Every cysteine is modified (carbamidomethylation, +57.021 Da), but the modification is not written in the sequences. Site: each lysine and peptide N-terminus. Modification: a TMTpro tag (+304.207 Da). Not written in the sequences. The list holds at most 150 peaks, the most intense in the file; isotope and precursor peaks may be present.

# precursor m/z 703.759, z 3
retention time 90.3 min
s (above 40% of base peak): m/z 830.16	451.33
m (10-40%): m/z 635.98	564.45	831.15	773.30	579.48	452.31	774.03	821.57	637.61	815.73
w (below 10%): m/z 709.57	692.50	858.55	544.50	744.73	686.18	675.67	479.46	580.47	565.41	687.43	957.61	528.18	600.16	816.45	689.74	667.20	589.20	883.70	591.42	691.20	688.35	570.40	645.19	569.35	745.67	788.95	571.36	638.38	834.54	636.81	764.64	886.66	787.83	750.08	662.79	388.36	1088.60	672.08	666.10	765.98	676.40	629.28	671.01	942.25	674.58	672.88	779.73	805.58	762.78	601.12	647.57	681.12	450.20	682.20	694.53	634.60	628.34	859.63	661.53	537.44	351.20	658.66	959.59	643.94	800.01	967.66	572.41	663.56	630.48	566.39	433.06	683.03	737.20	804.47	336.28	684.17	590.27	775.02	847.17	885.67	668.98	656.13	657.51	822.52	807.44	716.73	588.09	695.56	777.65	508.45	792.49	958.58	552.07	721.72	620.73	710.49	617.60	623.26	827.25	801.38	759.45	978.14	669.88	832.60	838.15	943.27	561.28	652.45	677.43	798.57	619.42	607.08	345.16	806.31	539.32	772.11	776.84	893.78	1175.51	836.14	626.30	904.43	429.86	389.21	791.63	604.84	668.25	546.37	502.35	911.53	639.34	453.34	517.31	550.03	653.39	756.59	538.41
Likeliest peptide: IGNVGIVMSLEQIK
Confidence in the match: 0.99
Modifications: only the fixed ones | Elemental formula: C82[13C]14H167N19[15N]4O26S | Calculated monoisotopic mass: 2108.2524 Da | Intensity explained: 41% | Bonds covered: 7 of 13 | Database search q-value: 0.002 | From protein: WD repeat-containing protein 19 (WDR19, Q8NEZ3) | Protein positions: 701-714 | Species: Homo sapiens | Neutral mass: 2108.255 Da
Ion assignments: 451.33 = y1; 564.45 = y2; 692.50 = y3; 821.57 = y4; 858.55 = b6; 957.61 = b7; 1088.60 = b8; 709.57 = b11^2; 773.30 = b12^2; 830.16 = b13^2; 579.48 = b9-H2O^2; 635.98 = b10-H2O^2; 452.31 = y1 M+1; 565.41 = y2 M+1; 822.52 = y4 M+1; 859.63 = b6 M+1; 958.58 = b7 M+1

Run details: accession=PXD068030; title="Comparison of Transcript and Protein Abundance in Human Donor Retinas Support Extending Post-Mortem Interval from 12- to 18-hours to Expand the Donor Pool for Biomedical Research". The sample was obtained from Homo sapiens. Conditions of this sample: material: retina (macular punch inferior to fovea); mixed in multiplex: post-mortem interval 12 h and 18 h, 7 donors; fraction: high pH fraction 33% acetonitrile. Digest: trypsin. The mass spectrometer used was Orbitrap Eclipse, with CID as the fragmentation method. The fragment scans are low resolution (about ±0.5 m/z).